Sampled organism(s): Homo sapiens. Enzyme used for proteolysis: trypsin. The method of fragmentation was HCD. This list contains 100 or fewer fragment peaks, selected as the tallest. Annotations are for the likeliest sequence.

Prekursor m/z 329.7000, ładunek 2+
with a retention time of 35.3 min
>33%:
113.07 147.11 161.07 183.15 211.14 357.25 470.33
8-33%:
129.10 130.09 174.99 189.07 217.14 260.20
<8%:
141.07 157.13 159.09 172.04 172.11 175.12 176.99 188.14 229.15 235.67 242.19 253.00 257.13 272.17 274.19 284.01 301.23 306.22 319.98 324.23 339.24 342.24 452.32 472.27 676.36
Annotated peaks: {"y1 +K": 147.11, "y2 +L": 260.20, "y3 +P": 357.25, "y4 +I": 470.33, "y4++": 235.67, "b2 +GM": 189.07, "y1-H2O": 129.10, "y1-NH3": 130.09, "y2-H2O": 242.19, "y3-H2O": 339.24, "y4-H2O": 452.32, "a2": 161.07, "int IP-CO": 183.15, "int IP": 211.14, "int IPL": 324.23}
Likeliest peptide: GMIPLK
P(correct): 98%
Modified residues: none; Calculated monoisotopic mass: 657.3884 Da; Matched intensity: 74%; Protein: Pleckstrin (PLEK, P08567); Organism: Homo sapiens; Residues whose order the peaks leave open: G1-M2